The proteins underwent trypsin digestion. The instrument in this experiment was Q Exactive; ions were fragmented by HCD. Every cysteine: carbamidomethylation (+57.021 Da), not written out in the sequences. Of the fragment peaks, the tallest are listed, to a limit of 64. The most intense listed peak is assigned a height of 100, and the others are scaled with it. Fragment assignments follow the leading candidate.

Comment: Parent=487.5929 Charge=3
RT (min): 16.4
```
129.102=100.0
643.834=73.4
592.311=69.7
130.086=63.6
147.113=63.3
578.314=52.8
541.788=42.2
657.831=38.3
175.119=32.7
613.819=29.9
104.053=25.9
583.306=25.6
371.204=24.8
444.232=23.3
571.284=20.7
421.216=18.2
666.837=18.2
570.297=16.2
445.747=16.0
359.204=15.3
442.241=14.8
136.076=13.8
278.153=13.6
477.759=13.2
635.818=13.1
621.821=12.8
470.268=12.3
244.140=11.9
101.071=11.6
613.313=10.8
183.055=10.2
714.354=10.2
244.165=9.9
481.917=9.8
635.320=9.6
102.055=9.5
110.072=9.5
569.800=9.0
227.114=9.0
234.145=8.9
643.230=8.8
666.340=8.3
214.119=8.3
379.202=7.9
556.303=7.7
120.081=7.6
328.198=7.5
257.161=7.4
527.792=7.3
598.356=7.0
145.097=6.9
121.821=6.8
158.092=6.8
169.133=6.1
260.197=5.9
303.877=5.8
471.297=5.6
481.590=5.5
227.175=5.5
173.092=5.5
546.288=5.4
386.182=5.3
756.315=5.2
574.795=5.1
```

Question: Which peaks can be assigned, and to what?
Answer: [(147.11, "y1 +K"), (278.15, "y2 +M"), (379.20, "y3 +T"), (445.75, "y7^2"), (371.20, "b3 +RVD"), (442.24, "b4 +A"), (571.28, "b5 +E"), (421.22, "b7^2 +NR"), (477.76, "b8^2 +L"), (541.79, "b9^2 +Q"), (592.31, "b10^2 +T"), (657.83, "b11^2 +M"), (129.10, "y1-H2O"), (130.09, "y1-NH3"), (643.83, "y11-H2O^2"), (120.08, "b2-NH3^2"), (583.31, "b10-H2O^2"), (481.59, "precursor-H2O^3"), (481.92, "precursor-NH3^3"), (101.07, "immonium Q"), (102.06, "immonium E"), (104.05, "immonium M")]

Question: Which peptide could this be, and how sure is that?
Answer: RVDAENRLQTMK
Confidence: 99%

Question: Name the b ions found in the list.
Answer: b3, b4, b5, b7, b8, b9, b10 and b11.

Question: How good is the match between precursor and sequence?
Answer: Error +0.2 ppm vs. calculated m/z 487.5928.

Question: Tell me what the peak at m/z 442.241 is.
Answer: The peak at m/z 442.241 is b4: the first 4 residues (RVDA), charge 1+.